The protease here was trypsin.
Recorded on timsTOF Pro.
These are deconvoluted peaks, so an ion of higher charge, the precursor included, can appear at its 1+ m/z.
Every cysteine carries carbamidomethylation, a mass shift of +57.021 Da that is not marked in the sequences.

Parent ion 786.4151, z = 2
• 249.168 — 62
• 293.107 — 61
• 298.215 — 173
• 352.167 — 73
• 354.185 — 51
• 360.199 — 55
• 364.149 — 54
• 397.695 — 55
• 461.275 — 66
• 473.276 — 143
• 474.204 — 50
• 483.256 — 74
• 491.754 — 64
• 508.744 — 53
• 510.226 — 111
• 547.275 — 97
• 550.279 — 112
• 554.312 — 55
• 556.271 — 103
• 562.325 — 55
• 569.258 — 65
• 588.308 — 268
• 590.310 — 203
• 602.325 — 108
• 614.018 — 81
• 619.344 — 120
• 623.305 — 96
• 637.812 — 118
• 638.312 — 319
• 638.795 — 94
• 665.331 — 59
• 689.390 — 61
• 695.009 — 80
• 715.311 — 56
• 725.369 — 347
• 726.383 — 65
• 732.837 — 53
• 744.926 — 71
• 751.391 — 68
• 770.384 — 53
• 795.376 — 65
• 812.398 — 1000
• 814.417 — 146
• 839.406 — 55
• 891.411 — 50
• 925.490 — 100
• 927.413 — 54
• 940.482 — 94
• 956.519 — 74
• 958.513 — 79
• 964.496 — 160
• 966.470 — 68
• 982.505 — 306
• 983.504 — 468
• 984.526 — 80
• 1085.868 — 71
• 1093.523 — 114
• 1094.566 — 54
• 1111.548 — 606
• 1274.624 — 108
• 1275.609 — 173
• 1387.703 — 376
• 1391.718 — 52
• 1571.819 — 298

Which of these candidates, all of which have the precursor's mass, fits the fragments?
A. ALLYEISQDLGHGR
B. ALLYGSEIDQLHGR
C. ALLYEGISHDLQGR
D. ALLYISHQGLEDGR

(C)
b and y ions matched: 10 for A, 8 for B, 18 for C and 7 for D.

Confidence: high
What each peak is: y7 812.398; y10 1111.548; y12 1387.703; y6 725.369; y9 982.505; precursor 1571.819; y5 588.308; b5 590.310; b3 298.215; y9-H2O 964.496; y4 473.276; y11 2+ 637.812; y10-H2O 1093.523; b10 2+ 550.279; y11 1274.624; y10 2+ 556.271; y8 925.490; y10-H2O 2+ 547.275; b9 984.526; a9 956.519; b4 461.275; y7-NH3 795.376; y9 2+ 491.754; y7-H2O 2+ 397.695; y3 360.199; a5 562.325